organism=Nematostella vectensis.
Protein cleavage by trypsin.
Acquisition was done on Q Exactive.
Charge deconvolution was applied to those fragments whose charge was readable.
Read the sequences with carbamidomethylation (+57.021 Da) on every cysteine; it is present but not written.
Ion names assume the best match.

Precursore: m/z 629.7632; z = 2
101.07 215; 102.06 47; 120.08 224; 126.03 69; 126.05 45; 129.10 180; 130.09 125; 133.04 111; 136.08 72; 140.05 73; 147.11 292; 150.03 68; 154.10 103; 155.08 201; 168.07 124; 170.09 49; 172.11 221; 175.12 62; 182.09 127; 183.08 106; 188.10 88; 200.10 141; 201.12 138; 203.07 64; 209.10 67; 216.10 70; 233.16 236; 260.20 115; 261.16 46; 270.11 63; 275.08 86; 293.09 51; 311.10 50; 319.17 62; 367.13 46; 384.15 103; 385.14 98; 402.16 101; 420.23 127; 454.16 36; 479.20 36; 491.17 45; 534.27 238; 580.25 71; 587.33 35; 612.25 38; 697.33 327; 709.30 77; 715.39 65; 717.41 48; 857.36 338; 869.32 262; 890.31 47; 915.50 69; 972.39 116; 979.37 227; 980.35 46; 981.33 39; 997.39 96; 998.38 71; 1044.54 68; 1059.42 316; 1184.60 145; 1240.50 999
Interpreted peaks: 101.07 = a1, 129.10 = y1-18, 130.09 = y1-17, 133.04 = Imm-C(cam), 136.08 = Imm-Y, 147.11 = y1, 172.11 = a2, 182.09 = b2-18, 183.08 = b2-17, 200.10 = b2, 203.07 = internal SD, 260.20 = y2, 270.11 = b3-17, 275.08 = internal NC, 384.15 = b4-18, 385.14 = b4-17, 402.16 = b4, 420.23 = y3, 534.27 = y4, 697.33 = y5, 857.36 = y6, 972.39 = y7, 1059.42 = y8
Best hit: QASDCYNCLK (very high)
Elemental formula: C50H79N15O19S2 | Calculated mass: 1257.5118 Da | Precursor mass error: +0.0 ppm | Intensity explained: 45% | Source protein: Barrier-to-autointegration factor-like protein (NEMVEDRAFT_v1g167466, A7S7R7) | Measured neutral mass: 1257.512 Da | Residues the ladder does not order: Q1-A2